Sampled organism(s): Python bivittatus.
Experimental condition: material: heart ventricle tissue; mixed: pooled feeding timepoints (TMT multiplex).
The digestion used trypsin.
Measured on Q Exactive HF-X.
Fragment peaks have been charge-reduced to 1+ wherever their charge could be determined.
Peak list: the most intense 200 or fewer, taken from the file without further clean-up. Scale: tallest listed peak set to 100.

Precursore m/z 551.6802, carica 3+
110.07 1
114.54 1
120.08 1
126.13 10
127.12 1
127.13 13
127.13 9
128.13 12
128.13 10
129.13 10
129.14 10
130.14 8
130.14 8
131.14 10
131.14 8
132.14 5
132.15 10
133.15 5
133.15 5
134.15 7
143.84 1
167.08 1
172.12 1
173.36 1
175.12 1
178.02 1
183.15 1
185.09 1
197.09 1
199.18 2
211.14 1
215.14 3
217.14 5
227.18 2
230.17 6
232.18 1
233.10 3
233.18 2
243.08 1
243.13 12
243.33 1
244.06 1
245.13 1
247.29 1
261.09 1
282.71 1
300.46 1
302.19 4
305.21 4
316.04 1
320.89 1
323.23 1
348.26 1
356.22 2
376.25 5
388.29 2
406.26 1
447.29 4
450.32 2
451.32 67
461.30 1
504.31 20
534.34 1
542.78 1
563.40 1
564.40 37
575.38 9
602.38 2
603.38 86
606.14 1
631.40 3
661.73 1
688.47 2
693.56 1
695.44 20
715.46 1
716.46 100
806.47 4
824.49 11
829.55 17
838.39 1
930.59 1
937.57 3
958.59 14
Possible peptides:
* (tmtpro)-AAGVILEMIK(tmtpro) (0.99)
Modified residues: a TMTpro tag on the N-terminus and a TMTpro tag on K10; Formula: C63[13C]14H135N13[15N]4O19S; Mass error: -0.3 ppm; Cleavages seen: 9 of 9; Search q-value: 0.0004; Source protein: RuvB-like helicase (RUVBL2, A0A9F2NH56); Order not shown by the fragments: none
Interpreted peaks: 451.32 -> y1 | 564.40 -> y2 | 282.71 -> y2++ | 695.44 -> y3 | 824.49 -> y4 | 937.57 -> y5 | 376.25 -> b1 | 447.29 -> b2 | 504.31 -> b3 | 603.38 -> b4 | 716.46 -> b5 | 829.55 -> b6 | 958.59 -> b7 | 806.47 -> y4-H2O | 348.26 -> a1 | 575.38 -> a4 | 688.47 -> a5 | 930.59 -> a7 | 199.18 -> int. IL-CO | 215.14 -> int. LE-CO | 217.14 -> int. MI-CO | 227.18 -> int. IL | 233.10 -> int. EM-CO | 243.08 -> int. EM-H2O | 243.13 -> int. LE | 245.13 -> int. MI | 261.09 -> int. EM | 356.22 -> int. ILE | 305.21 -> whole tag | 126.13 -> reporter | 127.12 -> reporter | 127.13 -> reporter | 127.13 -> reporter | 128.13 -> reporter | 128.13 -> reporter | 129.13 -> reporter | 129.14 -> reporter | 130.14 -> reporter | 130.14 -> reporter | 131.14 -> reporter | 131.14 -> reporter | 132.14 -> reporter | 132.15 -> reporter | 133.15 -> reporter | 133.15 -> reporter | 134.15 -> reporter